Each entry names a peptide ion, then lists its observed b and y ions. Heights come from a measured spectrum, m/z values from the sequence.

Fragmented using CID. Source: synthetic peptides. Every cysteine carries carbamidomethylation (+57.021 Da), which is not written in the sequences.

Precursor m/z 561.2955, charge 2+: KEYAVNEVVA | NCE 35
- 189.123(18) y(2)
- 258.145(1) b(2)
- 288.192(2) y(3)
- 296.160(1) b(5)++
- 353.182(1) b(6)++
- 417.234(8) y(4)
- 417.703(8) b(7)++
- 421.208(4) b(3)
- 467.237(40) b(8)++
- 492.245(5) b(4)
- 516.772(100) b(9)++
- 531.277(20) y(5)
- 591.314(26) b(5)
- 630.346(4) y(6)
- 701.383(2) y(7)
- 705.357(5) b(6)
- 834.399(8) b(7)
- 864.446(2) y(8)
- 933.468(79) b(8)
- 993.489(1) y(9)
- 1032.536(1) b(9)

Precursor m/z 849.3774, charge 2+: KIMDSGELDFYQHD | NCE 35
- 242.186(1) b(2)
- 271.104(12) y(2)
- 373.227(4) b(3)
- 381.179(4) b(7)++
- 399.162(5) y(3)
- 469.206(2) y(7)++
- 488.254(24) b(4)
- 495.234(1) b(9)++
- 562.226(11) y(4)
- 562.238(11) y(9)++
- 575.286(5) b(5)
- 632.307(6) b(6)
- 650.300(7) b(11)++
- 663.268(5) y(11)++
- 709.294(38) y(5)
- 714.329(6) b(12)++
- 728.788(8) y(12)++
- 761.350(19) b(7)
- 782.859(100) b(13)++
- 785.330(15) y(13)++
- 824.321(21) y(6)

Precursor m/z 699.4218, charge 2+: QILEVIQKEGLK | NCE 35
- 242.150(3) b(2)
- 260.197(1) y(2)
- 317.218(6) y(3)
- 355.234(10) b(3)
- 408.253(2) y(7)++
- 446.261(5) y(4)
- 457.787(1) y(8)++
- 484.277(2) b(4)
- 522.308(2) y(9)++
- 541.316(1) b(9)++
- 569.827(1) b(10)++
- 574.356(6) y(5)
- 578.850(14) y(10)++
- 583.345(24) b(5)
- 626.369(4) b(11)++
- 635.392(10) y(11)++
- 702.414(2) y(6)
- 815.499(100) y(7)
- 824.488(1) b(7)
- 914.567(12) y(8)
- 952.583(1) b(8)
- 1043.609(9) y(9)
- 1081.625(3) b(9)
- 1138.647(10) b(10)
- 1156.694(14) y(10)
- 1251.731(24) b(11)
- 1269.778(6) y(11)

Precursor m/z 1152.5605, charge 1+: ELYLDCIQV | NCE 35
- 359.229(1) y(3)
- 406.197(1) b(3)
- 519.260(8) y(4)
- 519.281(8) b(4)
- 634.286(13) y(5)
- 634.308(13) b(5)
- 747.371(12) y(6)
- 794.339(38) b(6)
- 907.423(100) b(7)
- 910.434(24) y(7)
- 1023.518(1) y(8)
- 1035.482(70) b(8)

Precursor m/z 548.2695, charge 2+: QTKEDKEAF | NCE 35
- 166.086(26) y(1)
- 230.114(3) b(2)
- 237.123(30) y(2)
- 244.129(1) b(4)++
- 305.148(1) y(5)++
- 358.208(2) b(3)
- 366.166(7) y(3)
- 369.669(4) y(6)++
- 430.211(9) b(7)++
- 433.716(28) y(7)++
- 465.730(49) b(8)++
- 484.240(100) y(8)++
- 487.251(6) b(4)
- 494.261(31) y(4)
- 602.278(13) b(5)
- 609.288(22) y(5)
- 730.373(13) b(6)
- 738.330(34) y(6)
- 859.416(10) b(7)
- 866.425(11) y(7)
- 930.453(11) b(8)
- 967.473(1) y(8)

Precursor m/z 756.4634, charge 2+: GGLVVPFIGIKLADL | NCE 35
- 228.134(1) b(3)
- 247.129(3) y(2)
- 318.166(3) y(3)
- 327.203(15) b(4)
- 365.229(1) y(7)++
- 421.771(1) y(8)++
- 426.271(27) b(5)
- 431.250(5) y(4)
- 495.305(3) y(9)++
- 523.324(1) b(6)
- 541.342(2) b(11)++
- 559.345(21) y(5)
- 593.366(15) y(11)++
- 633.403(24) b(13)++
- 642.900(27) y(12)++
- 670.392(10) b(7)
- 672.429(9) y(6)
- 690.916(78) b(14)++
- 699.442(41) y(13)++
- 727.953(100) y(14)++
- 729.451(35) y(7)
- 783.476(11) b(8)
- 840.498(12) b(9)
- 842.535(7) y(8)
- 953.582(29) b(10)
- 989.603(3) y(9)
- 1081.677(3) b(11)
- 1086.656(98) y(10)
- 1185.724(19) y(11)
- 1194.761(2) b(12)
- 1265.798(10) b(13)

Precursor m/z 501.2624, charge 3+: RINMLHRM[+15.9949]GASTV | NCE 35
- 219.134(10) y(2)
- 258.142(1) b(4)++
- 270.192(6) b(2)
- 306.166(1) y(3)
- 314.684(2) b(5)++
- 369.184(5) y(7)++
- 377.203(1) y(4)
- 383.213(10) b(6)++
- 384.235(56) b(3)
- 434.225(3) y(5)
- 437.714(16) y(8)++
- 461.264(15) b(7)++
- 515.276(15) b(4)
- 534.781(5) b(8)++
- 563.292(11) b(9)++
- 581.260(2) y(6)
- 598.811(37) b(10)++
- 616.797(2) y(11)++
- 628.360(26) b(5)
- 642.327(61) b(11)++
- 673.339(4) y(12)++
- 692.850(100) b(12)++
- 737.361(11) y(7)
- 765.419(1) b(6)
- 874.420(10) y(8)
- 921.520(1) b(7)
- 987.504(1) y(9)
- 1068.555(1) b(8)
- 1118.545(1) y(10)

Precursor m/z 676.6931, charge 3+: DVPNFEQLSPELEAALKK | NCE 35
- 215.103(2) b(2)
- 230.168(1) y(4)++
- 275.208(1) y(2)
- 312.155(1) b(3)
- 330.208(1) y(6)++
- 386.750(1) y(7)++
- 388.292(1) y(3)
- 426.198(1) b(4)
- 451.271(1) y(8)++
- 459.329(1) y(4)
- 499.798(1) y(9)++
- 530.366(1) y(5)
- 543.314(1) y(10)++
- 573.267(1) b(5)
- 599.856(4) y(11)++
- 659.409(1) y(6)
- 663.885(1) y(12)++
- 702.309(1) b(6)
- 728.406(2) y(13)++
- 772.493(1) y(7)
- 801.940(3) y(14)++
- 830.368(1) b(7)
- 858.962(5) y(15)++
- 907.488(100) y(16)++
- 943.452(1) b(8)
- 957.023(1) y(17)++
- 998.588(1) y(9)
- 1030.484(1) b(9)
- 1085.620(1) y(10)
- 1198.704(1) y(11)
- 1256.579(1) b(11)
- 1326.763(1) y(12)
- 1369.663(1) b(12)
- 1498.706(1) b(13)

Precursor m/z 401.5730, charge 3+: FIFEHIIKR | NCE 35
- 175.119(1) y(1)
- 261.160(6) b(2)
- 265.195(1) y(4)++
- 303.214(1) y(2)
- 333.724(4) y(5)++
- 337.668(1) b(5)++
- 394.211(1) b(6)++
- 408.228(1) b(3)
- 416.298(1) y(3)
- 450.753(1) b(7)++
- 471.780(100) y(7)++
- 528.322(6) y(8)++
- 529.382(3) y(4)
- 537.271(1) b(4)
- 666.441(1) y(5)
- 674.330(1) b(5)
- 787.414(1) b(6)
- 795.484(1) y(6)
- 900.498(1) b(7)
- 942.552(1) y(7)